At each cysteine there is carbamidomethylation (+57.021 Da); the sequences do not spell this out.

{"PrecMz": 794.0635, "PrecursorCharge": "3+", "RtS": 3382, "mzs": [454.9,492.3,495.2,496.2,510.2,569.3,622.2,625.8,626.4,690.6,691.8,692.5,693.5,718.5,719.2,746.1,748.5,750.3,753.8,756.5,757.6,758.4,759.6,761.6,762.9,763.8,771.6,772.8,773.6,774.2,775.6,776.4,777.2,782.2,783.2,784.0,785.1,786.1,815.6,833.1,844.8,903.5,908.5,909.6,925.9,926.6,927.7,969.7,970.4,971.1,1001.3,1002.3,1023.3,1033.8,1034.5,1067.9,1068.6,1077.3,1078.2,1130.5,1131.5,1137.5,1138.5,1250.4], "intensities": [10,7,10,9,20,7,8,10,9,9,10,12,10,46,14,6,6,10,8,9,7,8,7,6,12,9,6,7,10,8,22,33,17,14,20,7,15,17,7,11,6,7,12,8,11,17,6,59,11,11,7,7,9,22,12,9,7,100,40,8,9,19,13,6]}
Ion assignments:
y7 692.5
y9 908.5
y11 1137.5
y12++ 625.8
y13++ 690.6
y16++ 833.1
y18++ 925.9
y19++ 969.7
y20++ 1033.8
y21++ 1077.3
y21+++ 718.5
b8 815.6
b11 1130.5
b16++ 844.8
y9++ or y13-H2O+++ 454.9
y9 iso1 909.6
y11 iso1 1138.5
Top candidate: NISKSGEVSVELNDTDSSAATKK [99%]
Modifications: none
Elemental formula: C97H166N28O41
Error: -3.3 ppm
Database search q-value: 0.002
From protein: Outer surface protein A (ospA, P0CL66)
Protein positions: 190-212

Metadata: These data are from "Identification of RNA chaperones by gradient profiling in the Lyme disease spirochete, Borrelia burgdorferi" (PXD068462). Species: Borreliella burgdorferi. The proteins were cleaved with trypsin. Run on LTQ Orbitrap Velos, fragmented with CID. Fragment masses are of low resolution, good to about 0.5 m/z.